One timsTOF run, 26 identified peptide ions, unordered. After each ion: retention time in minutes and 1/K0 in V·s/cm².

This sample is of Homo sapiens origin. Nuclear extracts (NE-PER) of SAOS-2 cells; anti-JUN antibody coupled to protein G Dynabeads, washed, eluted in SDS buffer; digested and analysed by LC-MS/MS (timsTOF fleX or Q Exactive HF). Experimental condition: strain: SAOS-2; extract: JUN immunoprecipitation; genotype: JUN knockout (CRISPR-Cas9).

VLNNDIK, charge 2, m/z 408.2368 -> 1/K0 0.712, RT 13.4 min
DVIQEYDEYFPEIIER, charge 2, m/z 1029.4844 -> 1/K0 1.116, RT 82.7 min
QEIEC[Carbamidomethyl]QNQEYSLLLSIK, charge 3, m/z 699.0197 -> 1/K0 0.885, RT 74.5 min
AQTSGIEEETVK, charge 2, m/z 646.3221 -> 1/K0 0.877, RT 19.0 min
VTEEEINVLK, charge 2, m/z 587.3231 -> 1/K0 0.844, RT 37.1 min
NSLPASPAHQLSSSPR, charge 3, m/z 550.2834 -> 1/K0 0.766, RT 22.4 min
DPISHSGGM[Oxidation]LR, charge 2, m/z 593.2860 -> 1/K0 0.865, RT 14.6 min
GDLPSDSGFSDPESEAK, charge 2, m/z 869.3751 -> 1/K0 1.013, RT 37.9 min
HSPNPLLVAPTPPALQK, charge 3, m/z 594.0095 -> 1/K0 0.858, RT 52.8 min
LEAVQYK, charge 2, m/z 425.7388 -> 1/K0 0.732, RT 17.9 min
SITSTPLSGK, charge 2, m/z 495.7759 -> 1/K0 0.778, RT 22.3 min
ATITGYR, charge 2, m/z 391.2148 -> 1/K0 0.719, RT 14.0 min
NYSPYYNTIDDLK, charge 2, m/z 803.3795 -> 1/K0 0.982, RT 52.4 min
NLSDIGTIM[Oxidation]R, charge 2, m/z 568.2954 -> 1/K0 0.816, RT 33.3 min
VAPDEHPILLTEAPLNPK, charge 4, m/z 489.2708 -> 1/K0 0.822, RT 42.0 min
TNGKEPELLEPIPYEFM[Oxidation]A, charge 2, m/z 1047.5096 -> 1/K0 1.141, RT 78.2 min
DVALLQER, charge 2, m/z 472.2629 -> 1/K0 0.791, RT 34.7 min
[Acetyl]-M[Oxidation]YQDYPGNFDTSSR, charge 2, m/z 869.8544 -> 1/K0 1.004, RT 49.0 min
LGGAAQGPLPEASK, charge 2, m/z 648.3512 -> 1/K0 0.908, RT 25.5 min
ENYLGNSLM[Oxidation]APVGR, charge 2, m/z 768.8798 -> 1/K0 0.949, RT 46.3 min
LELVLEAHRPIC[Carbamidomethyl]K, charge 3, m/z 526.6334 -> 1/K0 0.767, RT 34.0 min
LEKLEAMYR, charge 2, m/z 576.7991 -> 1/K0 0.867, RT 25.5 min
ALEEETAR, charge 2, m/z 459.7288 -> 1/K0 0.743, RT 11.5 min
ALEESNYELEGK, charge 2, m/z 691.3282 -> 1/K0 0.929, RT 28.4 min
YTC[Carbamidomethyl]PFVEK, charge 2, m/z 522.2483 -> 1/K0 0.841, RT 26.6 min
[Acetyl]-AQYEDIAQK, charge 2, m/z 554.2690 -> 1/K0 0.822, RT 25.9 min